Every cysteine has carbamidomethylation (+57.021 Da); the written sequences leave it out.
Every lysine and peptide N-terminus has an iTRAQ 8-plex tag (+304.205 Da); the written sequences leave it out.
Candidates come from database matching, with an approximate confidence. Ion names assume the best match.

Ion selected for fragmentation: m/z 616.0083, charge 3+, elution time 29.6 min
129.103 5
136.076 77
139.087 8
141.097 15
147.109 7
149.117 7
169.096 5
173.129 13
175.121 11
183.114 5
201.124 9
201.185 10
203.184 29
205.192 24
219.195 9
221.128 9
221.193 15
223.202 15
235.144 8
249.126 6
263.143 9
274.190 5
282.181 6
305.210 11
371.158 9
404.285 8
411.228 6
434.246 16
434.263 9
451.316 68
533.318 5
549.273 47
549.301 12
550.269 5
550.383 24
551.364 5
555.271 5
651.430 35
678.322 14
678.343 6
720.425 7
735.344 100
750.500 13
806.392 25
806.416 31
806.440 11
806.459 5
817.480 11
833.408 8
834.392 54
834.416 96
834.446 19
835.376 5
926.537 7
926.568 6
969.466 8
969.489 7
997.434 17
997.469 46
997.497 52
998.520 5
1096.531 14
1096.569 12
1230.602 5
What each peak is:
451.316 y1 +K
550.383 y2 +V
651.430 y3 +T
750.500 y4 +V
549.273 b2 +ED
678.322 b3 +E
735.344 b4 +G
834.416 b5 +V
997.469 b6 +Y
1096.531 b7 +V
806.416 a5
173.129 internal VT-CO
183.114 internal VT-H2O
201.124 internal VT
136.076 Imm-Y
305.210 whole tag
ID: EDEGVYVVTVK (0.90)
Modifications: only the fixed ones
Formula: C69[13C]14H136N18[15N]2O26
Theoretical neutral mass: 1845.0345 Da
Explained intensity: 52%
Backbone bonds with an ion: 9 of 10
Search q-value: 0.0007
Stretches of unproven order: E1-D2

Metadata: The sample originates from Felis catus. Recorded for this sample: time: 7 days post-infection. Protein digestion was performed with trypsin. The data come from TripleTOF 5600.